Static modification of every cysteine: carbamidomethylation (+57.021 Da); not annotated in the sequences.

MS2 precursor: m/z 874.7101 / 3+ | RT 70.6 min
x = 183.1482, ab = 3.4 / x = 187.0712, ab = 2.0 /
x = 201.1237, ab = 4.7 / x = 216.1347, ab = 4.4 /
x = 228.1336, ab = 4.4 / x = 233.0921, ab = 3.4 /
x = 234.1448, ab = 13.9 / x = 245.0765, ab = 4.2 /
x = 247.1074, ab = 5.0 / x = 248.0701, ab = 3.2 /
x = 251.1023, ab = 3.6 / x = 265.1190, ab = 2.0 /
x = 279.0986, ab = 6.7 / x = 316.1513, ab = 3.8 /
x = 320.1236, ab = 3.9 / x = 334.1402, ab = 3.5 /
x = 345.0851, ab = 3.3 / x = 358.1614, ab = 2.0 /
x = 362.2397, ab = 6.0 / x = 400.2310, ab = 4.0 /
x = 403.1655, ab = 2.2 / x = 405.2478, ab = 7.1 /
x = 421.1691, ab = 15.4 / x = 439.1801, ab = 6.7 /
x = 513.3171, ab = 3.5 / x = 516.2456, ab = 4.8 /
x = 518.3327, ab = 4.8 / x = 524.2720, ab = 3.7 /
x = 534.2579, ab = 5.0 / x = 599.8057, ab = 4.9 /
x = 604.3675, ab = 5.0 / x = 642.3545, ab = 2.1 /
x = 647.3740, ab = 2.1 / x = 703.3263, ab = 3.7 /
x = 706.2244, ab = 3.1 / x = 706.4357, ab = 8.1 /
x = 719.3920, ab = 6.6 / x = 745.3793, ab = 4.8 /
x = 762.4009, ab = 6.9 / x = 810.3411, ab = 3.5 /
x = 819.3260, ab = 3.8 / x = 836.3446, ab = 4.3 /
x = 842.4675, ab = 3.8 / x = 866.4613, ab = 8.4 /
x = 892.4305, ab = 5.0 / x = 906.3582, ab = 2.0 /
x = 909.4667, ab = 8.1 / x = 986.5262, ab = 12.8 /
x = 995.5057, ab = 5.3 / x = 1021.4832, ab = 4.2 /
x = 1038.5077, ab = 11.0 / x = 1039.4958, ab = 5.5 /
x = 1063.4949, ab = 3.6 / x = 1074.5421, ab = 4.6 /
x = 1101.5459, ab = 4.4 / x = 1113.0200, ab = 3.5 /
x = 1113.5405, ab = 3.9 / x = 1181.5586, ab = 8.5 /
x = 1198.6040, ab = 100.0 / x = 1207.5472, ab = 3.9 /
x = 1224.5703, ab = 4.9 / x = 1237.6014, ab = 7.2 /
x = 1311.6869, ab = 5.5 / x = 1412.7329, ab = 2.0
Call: YDESNNLSLDSCGEEFDELK(carb)SK - about even
Observed mass: 2621.108 Da
Fragment assignments: 234.1448 y2, 1038.5077 y8, 909.4667 y7, 405.2478 y3, 762.4009 y6, 279.0986 b2, 892.4305 y7-NH3, 1224.5703 y10, 518.3327 y4, 745.3793 y6-NH3, 216.1347 y2-H2O, 836.3446 b7, 1021.4832 y8-NH3, 1207.5472 y10-NH3, 819.3260 b7-NH3, 316.1513 int SLD, 251.1023 a2, 706.2244 b6-NH3, 647.3740 y5, 358.1614 int DEL, 906.3582 b8-NH3

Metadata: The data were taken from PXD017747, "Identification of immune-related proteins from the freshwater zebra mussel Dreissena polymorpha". Organism(s): Dreissena polymorpha. The digest was prepared with trypsin. What were the spectra measured on? Q Exactive HF.